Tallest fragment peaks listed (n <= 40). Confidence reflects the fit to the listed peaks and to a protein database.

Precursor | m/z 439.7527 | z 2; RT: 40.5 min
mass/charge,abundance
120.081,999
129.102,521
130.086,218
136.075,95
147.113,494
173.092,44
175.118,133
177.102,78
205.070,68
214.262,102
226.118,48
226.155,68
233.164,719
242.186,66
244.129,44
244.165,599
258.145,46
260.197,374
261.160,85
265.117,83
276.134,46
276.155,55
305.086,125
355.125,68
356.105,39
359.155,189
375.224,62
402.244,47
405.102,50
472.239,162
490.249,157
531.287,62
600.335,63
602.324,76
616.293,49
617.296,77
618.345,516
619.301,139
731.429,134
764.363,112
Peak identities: Imm-F (120.081), y1-H2O (129.102), y1-NH3 (130.086), y1 (147.113), a2 (233.164), y2-H2O (242.186), b4-NH3 2+ (244.129), y2 (260.197), b2 (261.160), internal KDD (359.155), y3 (375.224), y4-H2O (472.239), y4 (490.249), y5-H2O (600.335), y5 (618.345), y6 (731.429)
Proposed sequence: FIKDDLK
Confidence: 99%
Could also be: nothing close
PTMs: none | Molecular formula: C41H67N9O12 | Theoretical neutral mass: 877.4909 Da | Intensity explained: 68% | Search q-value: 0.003 | Neutral mass: 877.491 Da | Residues whose order the peaks leave open: none

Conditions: Protease for the digest: trypsin. MS used: Q Exactive HF.